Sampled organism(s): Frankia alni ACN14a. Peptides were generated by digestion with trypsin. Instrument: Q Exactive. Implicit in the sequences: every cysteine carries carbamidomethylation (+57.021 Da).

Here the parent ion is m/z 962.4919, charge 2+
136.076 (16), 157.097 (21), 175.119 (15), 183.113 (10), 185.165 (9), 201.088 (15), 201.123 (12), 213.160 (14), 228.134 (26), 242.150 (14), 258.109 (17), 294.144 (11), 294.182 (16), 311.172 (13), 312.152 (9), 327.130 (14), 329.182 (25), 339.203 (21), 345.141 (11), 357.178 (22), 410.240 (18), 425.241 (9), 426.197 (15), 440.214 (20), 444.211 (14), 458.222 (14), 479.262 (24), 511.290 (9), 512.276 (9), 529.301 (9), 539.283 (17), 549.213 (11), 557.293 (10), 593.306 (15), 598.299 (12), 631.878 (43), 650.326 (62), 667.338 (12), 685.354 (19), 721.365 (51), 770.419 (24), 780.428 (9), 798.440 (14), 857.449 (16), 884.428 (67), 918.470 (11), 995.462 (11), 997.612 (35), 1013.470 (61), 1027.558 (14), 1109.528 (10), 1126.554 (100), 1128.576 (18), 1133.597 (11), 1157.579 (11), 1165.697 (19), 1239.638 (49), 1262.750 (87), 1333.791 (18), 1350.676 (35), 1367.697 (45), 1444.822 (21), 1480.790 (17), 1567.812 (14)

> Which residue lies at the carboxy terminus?
It is lysine (K).

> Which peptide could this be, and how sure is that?
VGAESIQILEYAGNGQFK
Posterior probability: 99%

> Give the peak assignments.
1126.554 y10, 884.428 y8, 650.326 y6, 1013.470 y9, 721.365 y7, 1239.638 y11, 1367.697 y12, 1350.676 y12-17, 228.134 b3, 329.182 a4, 479.262 y4, 357.178 b4, 157.097 b2, 685.354 b7, 539.283 b6-18, 1480.790 y13, 258.109 int(GAE), 136.076 immonium Y, 294.182 y2, 426.197 b5-18, 201.088 int(AE), 593.306 y5, 444.211 b5, 242.150 int(IQ), 458.222 int(ESIQ), 1567.812 y14, 798.440 b8, 667.338 b7-18, 201.123 int(SI), 345.141 int(GAES), 995.462 y9-18, 1109.528 y10-17, 183.113 int(SI-18), 557.293 b6, 529.301 a6, 780.428 b8-18

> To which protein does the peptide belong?
SnoaL-like domain-containing protein (FRAAL3378, Q0RKD6), residues 100 to 117.

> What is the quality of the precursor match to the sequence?
The calculated m/z is 962.4942, so the error is -2.4 ppm.

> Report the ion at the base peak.
Peak m/z 1126.554 -> y10: the last 10 residues (LEYAGNGQFK), charge 1+.